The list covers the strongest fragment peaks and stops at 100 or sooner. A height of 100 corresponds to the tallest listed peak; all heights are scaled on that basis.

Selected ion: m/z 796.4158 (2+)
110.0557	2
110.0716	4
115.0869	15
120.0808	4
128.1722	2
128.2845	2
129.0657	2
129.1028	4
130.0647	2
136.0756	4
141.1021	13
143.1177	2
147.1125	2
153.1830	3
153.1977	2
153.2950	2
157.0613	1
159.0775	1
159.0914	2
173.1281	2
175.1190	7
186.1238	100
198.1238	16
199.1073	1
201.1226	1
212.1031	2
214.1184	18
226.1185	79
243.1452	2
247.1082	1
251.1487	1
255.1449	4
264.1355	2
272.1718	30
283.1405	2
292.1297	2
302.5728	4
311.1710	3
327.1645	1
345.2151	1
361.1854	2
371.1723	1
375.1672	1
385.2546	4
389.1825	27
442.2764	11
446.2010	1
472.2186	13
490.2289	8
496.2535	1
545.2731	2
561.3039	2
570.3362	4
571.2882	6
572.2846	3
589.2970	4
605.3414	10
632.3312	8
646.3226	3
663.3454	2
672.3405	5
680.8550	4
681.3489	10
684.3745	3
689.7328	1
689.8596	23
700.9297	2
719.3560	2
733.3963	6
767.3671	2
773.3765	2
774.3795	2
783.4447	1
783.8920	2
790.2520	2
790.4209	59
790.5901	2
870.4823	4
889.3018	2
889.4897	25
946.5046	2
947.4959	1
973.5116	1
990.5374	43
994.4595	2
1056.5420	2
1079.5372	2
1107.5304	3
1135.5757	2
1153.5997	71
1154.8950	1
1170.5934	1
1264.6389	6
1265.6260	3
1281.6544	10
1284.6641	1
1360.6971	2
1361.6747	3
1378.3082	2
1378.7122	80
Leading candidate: [Carbamidomethyl]-GVPQYTVGQYGIPR, moderate, 70%
Measured neutral mass: 1590.817 Da
Interpreted peaks: y1 (175.1190), y2 (272.1718), y3 (385.2546), y4 (442.2764), y5 (605.3414), y6 (733.3963), y7 (790.4209), y8 (889.4897), y9 (990.5374), y10 (1153.5997), y11 (1281.6544), y12 (1378.7122), y12²⁺ (689.8596), b2 (214.1184), b3 (311.1710), y2-NH3 (255.1449), y9-NH3 (973.5116), y11-NH3 (1264.6389), y11-H2O²⁺ (632.3312), y12-H2O (1360.6971), y12-NH3 (1361.6747), y12-H2O²⁺ (680.8550), y12-NH3²⁺ (681.3489), a2 (186.1238), internal-TV-CO (173.1281), internal-PQ-CO (198.1238), internal-TV (201.1226), internal-PQ (226.1185), internal-QY-CO (264.1355), internal-QY (292.1297), internal-PQY (389.1825), internal-PQYT (490.2289), internal-PQYTV (589.2970), internal-PQYTVG (646.3226), Imm-Y (136.0756)

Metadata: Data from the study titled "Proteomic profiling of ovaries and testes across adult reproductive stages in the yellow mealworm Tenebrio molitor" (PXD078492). In terms of species, the sample is from Tenebrio molitor. Sample conditions: material: ovary; time: 1 days post-eclosion. Digestion was done with trypsin. Acquisition details: instrument Q Exactive HF, fragmentation HCD.